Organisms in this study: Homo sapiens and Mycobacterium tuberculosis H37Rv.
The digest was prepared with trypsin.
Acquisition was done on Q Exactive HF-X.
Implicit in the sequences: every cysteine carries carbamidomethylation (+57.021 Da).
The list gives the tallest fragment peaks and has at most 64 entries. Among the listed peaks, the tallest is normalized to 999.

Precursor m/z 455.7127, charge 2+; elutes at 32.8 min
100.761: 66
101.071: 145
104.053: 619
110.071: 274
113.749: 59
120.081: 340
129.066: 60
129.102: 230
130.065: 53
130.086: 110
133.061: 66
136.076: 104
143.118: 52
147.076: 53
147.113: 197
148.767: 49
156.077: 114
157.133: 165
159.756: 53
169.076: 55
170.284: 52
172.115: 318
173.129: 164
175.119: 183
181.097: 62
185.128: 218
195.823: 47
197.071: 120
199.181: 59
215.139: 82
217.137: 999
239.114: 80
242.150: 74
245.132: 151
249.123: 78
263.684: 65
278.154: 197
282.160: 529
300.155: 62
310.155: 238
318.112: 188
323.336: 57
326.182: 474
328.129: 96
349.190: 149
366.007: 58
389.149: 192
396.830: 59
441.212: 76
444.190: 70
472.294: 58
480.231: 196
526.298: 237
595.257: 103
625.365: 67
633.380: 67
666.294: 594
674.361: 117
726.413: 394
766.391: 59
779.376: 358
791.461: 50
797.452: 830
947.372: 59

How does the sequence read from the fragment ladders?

In neutral form, the 2+ precursor at m/z 455.7127 has a mass of 909.411 Da.

In the y series, reading runs from the C-terminus and begins at water plus a proton (19.018):
y1 147.113: +128.095 = K
y2 278.154: +131.041 = M
y3 349.190: +71.036 = A
y4 480.231: +131.041 = M
y5 595.257: +115.026 = D
y6 666.294: +71.037 = A
y7 779.376: +113.082 = L/I
Going from the last y ion to the whole peptide (MH+): 131.04 = M

Matched to MLADMAMK, 909.412 Da calc. Note that the steps do not separate L from I.

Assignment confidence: 99%
Annotation:
mz,ion
104.053,immonium M
129.102,y1-18
130.086,y1-17
147.113,y1
217.137,a2
245.132,b2
278.154,y2
300.155,int(LAD)
318.112,int(ADM)
349.190,y3
389.149,int(ADMA)
480.231,y4
595.257,y5
666.294,y6
779.376,y7